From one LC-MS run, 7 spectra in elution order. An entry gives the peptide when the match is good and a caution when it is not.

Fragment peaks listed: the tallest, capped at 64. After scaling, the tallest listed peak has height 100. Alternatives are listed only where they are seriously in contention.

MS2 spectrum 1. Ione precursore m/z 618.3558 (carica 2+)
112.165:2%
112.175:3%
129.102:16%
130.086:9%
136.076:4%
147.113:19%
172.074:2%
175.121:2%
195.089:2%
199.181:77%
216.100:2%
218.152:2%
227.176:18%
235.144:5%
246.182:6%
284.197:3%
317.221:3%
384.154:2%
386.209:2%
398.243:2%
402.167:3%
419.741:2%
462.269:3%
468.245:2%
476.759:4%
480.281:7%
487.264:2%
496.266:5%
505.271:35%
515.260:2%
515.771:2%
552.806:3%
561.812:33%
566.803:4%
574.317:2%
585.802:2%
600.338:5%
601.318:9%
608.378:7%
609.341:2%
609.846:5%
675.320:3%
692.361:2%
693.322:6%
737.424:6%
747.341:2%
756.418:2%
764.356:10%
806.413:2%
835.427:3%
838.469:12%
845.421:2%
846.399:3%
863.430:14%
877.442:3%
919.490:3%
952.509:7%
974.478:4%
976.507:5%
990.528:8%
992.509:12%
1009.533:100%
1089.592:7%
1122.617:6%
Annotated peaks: 147.113: y1 +K; 246.182: y2 +V; 317.221: y3 +A; 480.281: y4 +Y; 608.378: y5 +K; 737.424: y6 +E; 838.469: y7 +T; 419.741: y7(2+); 952.509: y8 +N; 476.759: y8(2+); 1009.533: y9 +G; 505.271: y9(2+); 1122.617: y10 +I; 561.812: y10(2+); 227.176: b2 +LI; 284.197: b3 +G; 398.243: b4 +N; 919.490: b8; 990.528: b9 +A; 1089.592: b10 +V; 129.102: y1-18; 130.086: y1-17; 462.269: y4-18; 468.245: y8-17(2+); 992.509: y9-17; 496.266: y9-18(2+); 552.806: y10-18(2+); 199.181: a2; 609.846: precursor-17(2+); 216.100: internal NT; 136.076: immonium Y
Possible sequences:
- LIGNTEKYAVK: 99%
Mass error: +4.0 ppm

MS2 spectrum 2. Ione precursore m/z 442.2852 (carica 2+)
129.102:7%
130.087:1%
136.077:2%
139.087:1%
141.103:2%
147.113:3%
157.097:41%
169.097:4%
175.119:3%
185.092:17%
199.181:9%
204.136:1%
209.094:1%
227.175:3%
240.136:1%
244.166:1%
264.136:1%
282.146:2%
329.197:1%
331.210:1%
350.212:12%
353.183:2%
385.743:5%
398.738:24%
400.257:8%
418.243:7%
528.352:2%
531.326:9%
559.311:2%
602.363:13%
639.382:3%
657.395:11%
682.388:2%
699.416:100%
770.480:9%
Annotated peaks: 147.113: y1 +K; 204.136: y2 +G; 400.257: y4 +PV; 528.352: y5 +K; 657.395: y6 +E; 770.480: y7 +L; 385.743: y7(2+); 227.175: b2 +IL; 129.102: y1-18; 130.087: y1-17; 639.382: y6-18; 199.181: a2
Possible sequences:
- ILEKPVGK: 99%
Mass error: +2.3 ppm

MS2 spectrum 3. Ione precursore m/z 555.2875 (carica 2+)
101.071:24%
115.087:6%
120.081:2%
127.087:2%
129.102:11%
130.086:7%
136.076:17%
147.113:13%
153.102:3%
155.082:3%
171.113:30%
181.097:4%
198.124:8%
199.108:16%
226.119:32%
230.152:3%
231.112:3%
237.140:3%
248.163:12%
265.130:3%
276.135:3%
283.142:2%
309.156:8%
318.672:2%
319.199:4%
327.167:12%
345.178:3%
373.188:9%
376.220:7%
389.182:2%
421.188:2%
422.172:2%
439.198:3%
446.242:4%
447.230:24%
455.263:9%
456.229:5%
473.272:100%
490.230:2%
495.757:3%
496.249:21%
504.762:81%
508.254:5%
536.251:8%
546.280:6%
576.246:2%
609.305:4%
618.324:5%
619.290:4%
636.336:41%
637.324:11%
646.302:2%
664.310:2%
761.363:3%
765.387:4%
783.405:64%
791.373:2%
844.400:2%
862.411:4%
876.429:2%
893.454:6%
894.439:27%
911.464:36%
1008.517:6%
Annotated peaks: 147.113: y1 +K; 248.163: y2 +T; 319.199: y3 +A; 376.220: y4 +G; 473.272: y5 +P; 237.140: y5(2+); 636.336: y6 +Y; 318.672: y6(2+); 783.405: y7 +F; 911.464: y8 +Q; 1008.517: y9 +P; 504.762: y9(2+); 199.108: b2 +TP; 327.167: b3 +Q; 791.373: b7; 862.411: b8 +A; 129.102: y1-18; 130.086: y1-17; 230.152: y2-18; 455.263: y5-18; 618.324: y6-18; 765.387: y7-18; 893.454: y8-18; 894.439: y8-17; 447.230: y8-18(2+); 495.757: y9-18(2+); 496.249: y9-17(2+); 181.097: b2-18; 309.156: b3-18; 619.290: b5-18; 844.400: b8-18; 171.113: a2; 546.280: precursor-18(2+); 127.087: internal PG-28; 155.082: internal PG; 198.124: internal PQ-28; 226.119: internal PQ; 276.135: internal QF; 373.188: internal PQF; 389.182: internal YPGA; 439.198: internal QFY; 536.251: internal PQFY; 101.071: immonium Q; 120.081: immonium F; 136.076: immonium Y
Possible sequences:
- TPQFYPGATK: 99%
Mass error: +4.6 ppm

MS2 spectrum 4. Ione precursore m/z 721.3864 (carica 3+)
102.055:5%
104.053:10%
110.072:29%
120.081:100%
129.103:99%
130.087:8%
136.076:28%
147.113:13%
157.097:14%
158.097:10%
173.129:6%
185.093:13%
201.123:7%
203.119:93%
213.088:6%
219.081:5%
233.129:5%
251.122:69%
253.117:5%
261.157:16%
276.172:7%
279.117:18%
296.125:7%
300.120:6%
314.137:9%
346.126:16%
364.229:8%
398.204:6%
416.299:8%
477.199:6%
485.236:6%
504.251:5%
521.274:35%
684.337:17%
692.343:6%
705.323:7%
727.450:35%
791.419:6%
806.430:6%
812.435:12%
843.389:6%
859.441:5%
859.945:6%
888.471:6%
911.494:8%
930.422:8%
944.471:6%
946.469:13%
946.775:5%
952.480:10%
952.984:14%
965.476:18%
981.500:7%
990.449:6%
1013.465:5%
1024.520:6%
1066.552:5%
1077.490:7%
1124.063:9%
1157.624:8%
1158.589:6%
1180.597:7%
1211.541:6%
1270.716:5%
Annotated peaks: 147.113: y1 +K; 416.299: y3 +LR; 727.450: y6 +PVD; 364.229: y6(2+); 1157.624: y10; 1270.716: y11 +I; 806.430: y15(2+); 1024.520: y19(2+); 201.123: b2 +LS; 129.103: y1-18; 130.087: y1-17; 173.129: a2; 102.055: immonium E; 136.076: immonium Y
Possible sequences:
- LSADYGNGLIEDSVPVDLRK picked at isotope +1: 60%
- LSADYGN(deam)GLIEDSVPVDLRK: 25%

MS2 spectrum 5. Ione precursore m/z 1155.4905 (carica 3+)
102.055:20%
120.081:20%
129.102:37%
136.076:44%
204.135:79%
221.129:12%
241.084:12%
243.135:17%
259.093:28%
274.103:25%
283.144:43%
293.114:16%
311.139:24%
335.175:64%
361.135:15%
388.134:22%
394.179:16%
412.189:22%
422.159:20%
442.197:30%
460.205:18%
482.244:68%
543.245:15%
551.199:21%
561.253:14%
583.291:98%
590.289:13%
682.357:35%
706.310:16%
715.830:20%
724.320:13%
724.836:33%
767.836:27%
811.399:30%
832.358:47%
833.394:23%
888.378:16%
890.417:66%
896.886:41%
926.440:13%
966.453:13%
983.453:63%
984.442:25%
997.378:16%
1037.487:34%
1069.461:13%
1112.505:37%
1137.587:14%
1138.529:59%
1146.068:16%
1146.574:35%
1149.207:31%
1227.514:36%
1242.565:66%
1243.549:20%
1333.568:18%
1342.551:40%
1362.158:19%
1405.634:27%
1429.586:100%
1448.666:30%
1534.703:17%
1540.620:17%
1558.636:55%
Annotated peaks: 204.135: y2 +GK; 335.175: y3 +M; 482.244: y4 +F; 583.291: y5 +T; 682.357: y6 +V; 811.399: y7 +E; 926.440: y8 +D; 983.453: y9 +G; 1112.505: y10 +E; 1227.514: y11 +D; 1342.551: y12 +D; 1429.586: y13 +S; 1558.636: y14 +E; 274.103: b3 +SGE; 361.135: b4 +S; 460.205: b5 +V; 561.253: b6 +T; 724.320: b7 +Y; 966.453: b9 +KN; 1242.565: b11 +FE; 1405.634: b12 +Y; 767.836: b13(2+) +E; 832.358: b14(2+) +E; 896.886: b15(2+) +E; 129.102: y1-18; 283.144: y5-18(2+); 1540.620: y14-18; 442.197: b5-18; 543.245: b6-18; 706.310: b7-18; 888.378: b15-17(2+); 241.084: internal EE-18; 243.135: internal EI; 259.093: internal EE; 293.114: internal EY; 388.134: internal EEE; 422.159: internal EYE; 551.199: internal EYEE; 102.055: immonium E; 120.081: immonium F; 136.076: immonium Y
Possible sequences:
- SGESVTYKNFEYEEEIESDDEGDEVTFMGK picked at isotope +1: 99%

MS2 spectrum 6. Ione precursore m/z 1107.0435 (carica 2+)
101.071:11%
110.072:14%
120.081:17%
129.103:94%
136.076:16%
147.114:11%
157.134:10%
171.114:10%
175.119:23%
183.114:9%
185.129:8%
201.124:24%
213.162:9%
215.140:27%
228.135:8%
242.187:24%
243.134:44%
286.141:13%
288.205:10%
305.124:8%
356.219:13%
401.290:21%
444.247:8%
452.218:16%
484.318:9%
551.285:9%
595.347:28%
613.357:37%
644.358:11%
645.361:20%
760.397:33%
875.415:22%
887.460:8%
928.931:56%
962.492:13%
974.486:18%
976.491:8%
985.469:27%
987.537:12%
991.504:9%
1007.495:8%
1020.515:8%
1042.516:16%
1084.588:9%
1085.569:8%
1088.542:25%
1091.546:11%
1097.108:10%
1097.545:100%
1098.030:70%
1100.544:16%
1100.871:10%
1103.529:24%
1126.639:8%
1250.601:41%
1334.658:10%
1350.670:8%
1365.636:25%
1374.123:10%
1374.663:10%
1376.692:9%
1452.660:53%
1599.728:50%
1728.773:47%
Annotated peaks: 175.119: y1 +R; 288.205: y2 +L; 401.290: y3 +I; 645.361: y5 +ED; 760.397: y6 +D; 875.415: y7 +D; 974.486: y8 +V; 1103.529: y9 +E; 1250.601: y10 +F; 1365.636: y11 +D; 1452.660: y12 +S; 1599.728: y13 +F; 1728.773: y14 +E; 928.931: y15(2+) +K; 985.469: y16(2+) +L; 243.134: b2 +EL; 356.219: b3 +L; 484.318: b4 +K; 613.357: b5 +E; 962.492: b8 +FSD; 595.347: b5-18; 1091.546: b9-18; 215.140: a2; 1097.545: precursor-18(2+); 1098.030: precursor-17(2+); 242.187: internal LK; 120.081: immonium F
Possible sequences:
- ELLKEFSDFEVDDEDILR picked at isotope +1: 99%

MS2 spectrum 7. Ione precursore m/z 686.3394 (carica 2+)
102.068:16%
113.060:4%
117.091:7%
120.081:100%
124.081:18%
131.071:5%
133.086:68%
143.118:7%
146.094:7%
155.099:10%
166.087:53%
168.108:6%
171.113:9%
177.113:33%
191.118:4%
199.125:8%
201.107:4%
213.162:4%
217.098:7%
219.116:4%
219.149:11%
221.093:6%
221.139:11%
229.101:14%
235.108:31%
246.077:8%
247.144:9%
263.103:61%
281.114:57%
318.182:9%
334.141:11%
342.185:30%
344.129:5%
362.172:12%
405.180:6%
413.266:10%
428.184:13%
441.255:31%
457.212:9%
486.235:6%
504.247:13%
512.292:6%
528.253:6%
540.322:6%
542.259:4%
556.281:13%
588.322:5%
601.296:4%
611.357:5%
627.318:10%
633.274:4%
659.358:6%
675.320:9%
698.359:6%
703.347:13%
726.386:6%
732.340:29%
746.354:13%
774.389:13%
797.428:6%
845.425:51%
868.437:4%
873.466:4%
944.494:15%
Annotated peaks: 166.087: y1 +F; 281.114: y2 +D; 428.184: y3 +F; 868.437: y7; 171.113: b2 +VA; 318.182: b3 +F; 504.247: b5 +AD; 601.296: b6 +P; 732.340: b7 +M; 845.425: b8 +L; 944.494: b9 +V; 263.103: y2-18; 486.235: b5-18; 143.118: a2; 191.118: internal AF-28; 201.107: internal PM-28; 213.162: internal LV; 219.116: internal AF; 219.149: internal VF-28; 229.101: internal PM; 247.144: internal VF; 334.141: internal FAD; 342.185: internal PML; 344.129: internal DPM; 362.172: internal VFD; 405.180: internal AFAD; 441.255: internal PMLV; 457.212: internal DPML; 588.322: internal PMLVF; 703.347: internal PMLVFD; 120.081: immonium F
Possible sequences:
- VAFADPMLVFDF: 99%
Mass error: +4.5 ppm

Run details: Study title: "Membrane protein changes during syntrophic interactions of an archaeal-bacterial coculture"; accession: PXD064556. Species listed for the study: Nitratidesulfovibrio vulgaris str. Hildenborough and Methanococcus maripaludis S2. Conditions of this sample: treatment: monoculture; material: whole cells; medium: CCMA medium, anaerobic, 37 °C; time: stationary phase. Proteolysis was carried out with trypsin. MS instrument: Orbitrap Exploris 480 | fragmentation: HCD.